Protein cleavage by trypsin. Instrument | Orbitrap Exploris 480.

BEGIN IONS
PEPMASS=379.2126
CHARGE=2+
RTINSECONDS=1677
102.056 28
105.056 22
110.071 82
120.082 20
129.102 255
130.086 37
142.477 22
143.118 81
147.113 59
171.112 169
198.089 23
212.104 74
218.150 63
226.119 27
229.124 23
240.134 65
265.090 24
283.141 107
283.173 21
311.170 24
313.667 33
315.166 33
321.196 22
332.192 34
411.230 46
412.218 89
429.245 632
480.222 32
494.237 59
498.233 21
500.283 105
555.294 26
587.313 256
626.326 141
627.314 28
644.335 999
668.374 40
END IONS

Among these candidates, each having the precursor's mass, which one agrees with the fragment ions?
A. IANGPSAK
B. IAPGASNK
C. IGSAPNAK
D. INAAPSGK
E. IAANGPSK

C, namely IGSAPNAK. Count the b and y ions that match: 3 for A, 2 for B, 8 for C, 2 for D and 2 for E.

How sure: almost certain
What each peak is:
y1-H2O 129.102
y1-NH3 130.086
a2 143.118
y1 147.113
b2 171.112
int. PN 212.104
y2 218.150
b3-H2O 240.134
int. APN 283.141
b4-H2O 311.170
y7-H2O++ 313.667
y3-NH3 315.166
y3 332.192
y4-NH3 412.218
y4 429.245
y5 500.283
y6 587.313
y7-H2O 626.326
y7-NH3 627.314
y7 644.335